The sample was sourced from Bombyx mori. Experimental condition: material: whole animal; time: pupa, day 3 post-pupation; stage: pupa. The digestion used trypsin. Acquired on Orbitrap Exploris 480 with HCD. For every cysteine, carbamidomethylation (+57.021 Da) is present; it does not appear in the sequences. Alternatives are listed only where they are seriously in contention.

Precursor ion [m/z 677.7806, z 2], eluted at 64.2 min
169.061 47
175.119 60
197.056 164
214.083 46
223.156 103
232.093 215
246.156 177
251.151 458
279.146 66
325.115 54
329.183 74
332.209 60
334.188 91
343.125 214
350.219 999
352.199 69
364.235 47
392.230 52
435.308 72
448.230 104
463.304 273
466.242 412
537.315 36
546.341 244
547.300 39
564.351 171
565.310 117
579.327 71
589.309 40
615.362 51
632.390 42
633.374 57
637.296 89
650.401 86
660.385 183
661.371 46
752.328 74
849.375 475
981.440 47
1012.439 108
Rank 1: [+42.0106]-DGQYPDEFDAR
Certainty: low, 55%
Neutral mass: 1353.547 Da
Annotation: 175.119 (y1) | 197.056 (b2-H2O) | 246.156 (y2) | 325.115 (b3-H2O) | 343.125 (b3) | 637.296 (y5) | 752.328 (y6) | 849.375 (y7) | 1012.439 (y8)